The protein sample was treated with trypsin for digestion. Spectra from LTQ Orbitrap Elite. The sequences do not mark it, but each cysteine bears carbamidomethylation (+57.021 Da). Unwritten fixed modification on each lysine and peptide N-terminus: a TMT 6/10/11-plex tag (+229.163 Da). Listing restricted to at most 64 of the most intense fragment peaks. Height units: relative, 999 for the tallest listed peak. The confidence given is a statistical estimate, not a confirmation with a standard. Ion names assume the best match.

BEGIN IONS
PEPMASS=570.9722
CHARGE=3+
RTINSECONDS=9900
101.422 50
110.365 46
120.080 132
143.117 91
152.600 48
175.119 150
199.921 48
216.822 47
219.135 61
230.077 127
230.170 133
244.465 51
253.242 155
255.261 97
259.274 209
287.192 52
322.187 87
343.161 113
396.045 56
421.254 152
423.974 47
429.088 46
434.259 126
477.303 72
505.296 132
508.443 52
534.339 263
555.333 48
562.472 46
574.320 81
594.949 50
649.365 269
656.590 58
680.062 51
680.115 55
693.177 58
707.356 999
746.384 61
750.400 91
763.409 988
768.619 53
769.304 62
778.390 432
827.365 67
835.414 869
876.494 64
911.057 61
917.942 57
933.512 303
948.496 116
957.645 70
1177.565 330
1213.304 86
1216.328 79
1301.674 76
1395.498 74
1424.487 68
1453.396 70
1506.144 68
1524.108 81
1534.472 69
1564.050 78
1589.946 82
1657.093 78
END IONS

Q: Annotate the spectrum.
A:
120.08  immonium F
175.12  y1+
230.08  int ND
230.17  whole tag
287.19  b1+
322.19  y2+
343.16  int IND
421.25  y3+
434.26  b2+
477.30  a3+
505.30  b3+
534.34  y4+
574.32  b4-H2O+
649.37  y5+
707.36  b5+
746.38  y6-NH3+
750.40  a6+
763.41  y6+
778.39  b6+
835.41  b7+
876.49  y7+
933.51  y8+
948.50  b8+
1177.57  b10+

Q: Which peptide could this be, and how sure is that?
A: GFASDAGINDLVFR
How sure: 0.99